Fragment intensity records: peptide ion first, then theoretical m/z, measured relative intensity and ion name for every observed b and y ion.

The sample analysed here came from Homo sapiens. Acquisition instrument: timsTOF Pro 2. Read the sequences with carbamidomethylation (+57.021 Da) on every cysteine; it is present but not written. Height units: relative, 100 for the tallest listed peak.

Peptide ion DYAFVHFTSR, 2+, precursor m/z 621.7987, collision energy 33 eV
350.135	86	b3
363.199	25	y3
497.203	89	b4
510.267	61	y4
596.271	32	b5
647.326	99	y5
746.394	60	y6
893.463	85	y7
964.500	100	y8

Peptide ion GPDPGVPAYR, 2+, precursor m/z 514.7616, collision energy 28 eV
270.108	100	b3
367.161	47	b4
506.272	96	y4
523.251	67	b6
605.341	75	y5
662.362	51	y6
759.415	87	y7
854.404	70	b9
874.442	46	y8
971.495	60	y9

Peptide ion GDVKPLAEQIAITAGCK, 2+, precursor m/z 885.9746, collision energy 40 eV
307.143	69	y2
400.219	49	b4
435.202	100	y4
536.250	68	y5
610.356	44	b6
681.393	51	b7
961.514	49	y9
1051.578	42	b10
1090.556	63	y10
1122.615	24	b11
1235.699	47	b12
1371.730	38	y13

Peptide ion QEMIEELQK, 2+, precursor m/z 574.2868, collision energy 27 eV
275.171	63	y2
388.255	36	y3
389.149	56	b3
502.233	51	b4
517.298	24	y4
631.276	100	b5
646.341	81	y5
759.425	100	y6
760.318	16	b6
873.402	37	b7
1001.461	42	b8

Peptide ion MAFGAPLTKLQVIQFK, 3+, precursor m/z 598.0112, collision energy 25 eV
203.085	46	b2
350.153	41	b3
407.175	27	b4
422.240	40	y3
459.249	41	b9++
478.212	44	b5
552.842	45	y9++
575.265	37	b6
634.392	49	y5
657.911	66	y11++
688.349	10	b7
693.429	50	y12++
721.940	38	y13++
762.451	46	y6
789.396	25	b8
795.474	100	y14++
830.993	33	y15++
875.535	26	y7
917.491	40	b9
1003.630	35	y8
1158.634	22	b11
1314.814	23	y11

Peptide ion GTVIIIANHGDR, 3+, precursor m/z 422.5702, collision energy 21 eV
258.145	46	b3
299.638	45	y5++
347.167	34	y3
391.699	79	y7++
448.241	100	y8++
484.226	25	y4
504.783	47	y9++
554.317	27	y10++
598.269	32	y5
669.306	46	y6
782.390	43	y7
895.474	21	y8

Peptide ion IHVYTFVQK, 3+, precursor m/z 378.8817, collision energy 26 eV
251.150	77	b2
275.171	50	y2
350.219	68	b3
374.240	27	y3
513.282	59	b4
521.308	100	y4
614.330	50	b5
622.356	59	y5

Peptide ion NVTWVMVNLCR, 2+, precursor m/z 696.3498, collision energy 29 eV
335.150	40	y2
448.234	60	y3
501.246	45	b4
562.277	79	y4
600.314	49	b5
661.345	86	y5
731.354	29	b6
792.385	100	y6
830.423	48	b7
891.454	63	y7
1057.550	30	b9
1077.533	49	y8
1178.581	46	y9